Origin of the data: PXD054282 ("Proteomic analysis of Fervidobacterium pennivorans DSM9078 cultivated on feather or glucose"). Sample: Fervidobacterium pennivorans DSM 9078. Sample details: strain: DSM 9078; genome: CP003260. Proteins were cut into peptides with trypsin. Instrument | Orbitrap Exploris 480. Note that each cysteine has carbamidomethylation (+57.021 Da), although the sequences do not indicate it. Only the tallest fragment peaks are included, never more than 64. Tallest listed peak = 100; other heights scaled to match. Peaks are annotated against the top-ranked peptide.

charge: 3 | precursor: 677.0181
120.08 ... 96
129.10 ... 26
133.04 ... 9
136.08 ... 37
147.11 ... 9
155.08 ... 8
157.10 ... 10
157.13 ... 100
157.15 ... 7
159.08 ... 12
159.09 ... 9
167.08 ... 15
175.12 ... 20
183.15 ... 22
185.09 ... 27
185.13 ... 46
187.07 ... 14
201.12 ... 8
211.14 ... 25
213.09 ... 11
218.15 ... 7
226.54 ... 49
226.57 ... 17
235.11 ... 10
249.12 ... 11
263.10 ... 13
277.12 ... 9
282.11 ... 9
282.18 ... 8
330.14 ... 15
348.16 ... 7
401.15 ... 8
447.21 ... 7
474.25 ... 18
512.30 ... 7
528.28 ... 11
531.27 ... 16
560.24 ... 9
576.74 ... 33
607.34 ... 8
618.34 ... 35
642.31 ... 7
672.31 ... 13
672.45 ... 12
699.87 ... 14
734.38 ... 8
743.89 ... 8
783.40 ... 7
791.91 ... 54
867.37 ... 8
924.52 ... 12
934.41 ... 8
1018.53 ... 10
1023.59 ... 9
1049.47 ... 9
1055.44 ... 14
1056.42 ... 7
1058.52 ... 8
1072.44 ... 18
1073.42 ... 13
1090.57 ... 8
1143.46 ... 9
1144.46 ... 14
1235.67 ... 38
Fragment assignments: 147.11 (y1) | 218.15 (y2) | 924.52 (y8) | 1023.59 (y9) | 512.30 (y9++) | 1235.67 (y11) | 618.34 (y11++) | 699.87 (y12++) | 791.91 (y14++) | 185.13 (b2) | 129.10 (y1-H2O) | 201.12 (y2-NH3) | 734.38 (y13-H2O++) | 783.40 (y14-NH3++) | 157.13 (a2) | 157.10 (PS-CO internal) | 167.08 (PS-H2O internal) | 185.09 (PS internal) | 213.09 (DP internal) | 235.11 (FD-CO internal) | 263.10 (FD internal) | 330.14 (PSY-H2O internal) | 348.16 (PSY internal) | 560.24 (PSYPD internal) | 120.08 (imm F) | 136.08 (imm Y)
Possible sequences:
#1 ALFDPSYPDVHDKLNVAK | firm, 99%
PTMs: none; Mass error: +0.4 ppm; Matched intensity: 56%; Cleavages seen: 8 of 17; Species: Fervidobacterium pennivorans; Specificity: one end was not made by the enzyme